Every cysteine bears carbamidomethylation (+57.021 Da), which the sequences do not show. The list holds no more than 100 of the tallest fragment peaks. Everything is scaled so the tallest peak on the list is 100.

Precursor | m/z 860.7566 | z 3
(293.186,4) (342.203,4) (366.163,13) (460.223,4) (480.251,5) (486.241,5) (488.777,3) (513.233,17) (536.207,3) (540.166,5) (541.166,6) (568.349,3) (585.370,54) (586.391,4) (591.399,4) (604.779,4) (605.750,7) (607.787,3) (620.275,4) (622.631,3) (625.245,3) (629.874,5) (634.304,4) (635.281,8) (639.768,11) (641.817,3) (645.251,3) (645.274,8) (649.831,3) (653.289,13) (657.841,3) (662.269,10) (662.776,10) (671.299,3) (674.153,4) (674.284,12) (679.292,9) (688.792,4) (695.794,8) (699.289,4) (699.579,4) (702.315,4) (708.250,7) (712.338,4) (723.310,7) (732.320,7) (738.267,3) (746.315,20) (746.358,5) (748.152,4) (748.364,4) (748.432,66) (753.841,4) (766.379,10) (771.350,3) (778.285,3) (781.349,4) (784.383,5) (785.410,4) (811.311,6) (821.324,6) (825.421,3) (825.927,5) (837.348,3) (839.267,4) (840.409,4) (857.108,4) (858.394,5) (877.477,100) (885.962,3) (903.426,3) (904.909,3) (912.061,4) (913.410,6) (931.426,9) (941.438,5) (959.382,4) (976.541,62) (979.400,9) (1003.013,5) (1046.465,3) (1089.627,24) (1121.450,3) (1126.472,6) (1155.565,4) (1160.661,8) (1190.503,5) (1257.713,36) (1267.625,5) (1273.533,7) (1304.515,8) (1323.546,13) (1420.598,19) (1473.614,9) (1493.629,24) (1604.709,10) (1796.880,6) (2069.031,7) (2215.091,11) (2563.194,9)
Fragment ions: 585.370: y5; 293.186: y5^2+; 748.432: y6; 877.477: y7; 976.541: y8; 488.777: y8^2+; 1089.627: y9; 1160.661: y10; 1257.713: y11; 825.421: y14^2+; 1796.880: y15; 2215.091: y19; 366.163: b3; 513.233: b4; 671.299: b6; 784.383: b7; 931.426: b8; 1323.546: b11; 1420.598: b12; 1604.709: b14; 568.349: y5-NH3; 653.289: b6-H2O; 766.379: b7-H2O; 913.410: b8-H2O; 1473.614: b13-H2O; 903.426: a8; 342.203: int LVE; 825.927: y14^2+ isotope
Peptide matches:
  TTYFGTIM[Oxidation]MM[Oxidation]NPALVEYPISLR [moderate]
  TTYFGTIM[Oxidation]M[Oxidation]MNPALVEYPISLR [very low]

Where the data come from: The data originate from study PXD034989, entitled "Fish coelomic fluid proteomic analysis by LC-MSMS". Digestion of the proteins employed trypsin. MS used: timsTOF Pro.